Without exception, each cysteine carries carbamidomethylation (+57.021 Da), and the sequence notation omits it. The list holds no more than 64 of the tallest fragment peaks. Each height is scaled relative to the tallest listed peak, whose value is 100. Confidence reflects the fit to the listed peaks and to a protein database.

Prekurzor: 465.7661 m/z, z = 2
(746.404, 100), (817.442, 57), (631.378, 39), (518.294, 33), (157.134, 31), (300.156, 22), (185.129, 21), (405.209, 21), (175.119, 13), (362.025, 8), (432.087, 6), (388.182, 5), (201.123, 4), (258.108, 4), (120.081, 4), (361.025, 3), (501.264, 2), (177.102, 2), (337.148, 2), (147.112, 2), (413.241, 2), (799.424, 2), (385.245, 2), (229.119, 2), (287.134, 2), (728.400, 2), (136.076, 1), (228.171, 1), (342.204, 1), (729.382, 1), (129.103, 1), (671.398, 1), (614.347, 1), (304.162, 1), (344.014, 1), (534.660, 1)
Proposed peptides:
  LADLLTER (confident)
Molecular formula: C40H71N11O14
Precursor error: -0.6 ppm
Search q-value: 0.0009
Source protein: Tetratricopeptide repeat protein 4-like (LOC113494185, A0A7E5VIU9)
Protein positions: 348-355
Measured neutral mass: 929.518 Da
Order taken from the database: none
Marked peaks:
mz,ion
157.134,a2
175.119,y1
185.129,b2
201.123,internal DL-CO
229.119,internal DL
287.134,y2-NH3
300.156,b3
304.162,y2
342.204,internal DLL
385.245,a4
388.182,y3-NH3
405.209,y3
413.241,b4
501.264,y4-NH3
518.294,y4
614.347,y5-NH3
631.378,y5
728.400,y6-H2O
729.382,y6-NH3
746.404,y6
799.424,y7-H2O
817.442,y7

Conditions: Species in the dataset: Spodoptera frugiperda and Trichoplusia ni. The sample: strain: High Five; material: cells; extract: tryptic peptides, high pH reversed-phase prefractionated; method: MaxQuant Andromeda peak list, HCD FTMS. enzyme=trypsin. Charge deconvolution was applied to those fragments whose charge was readable.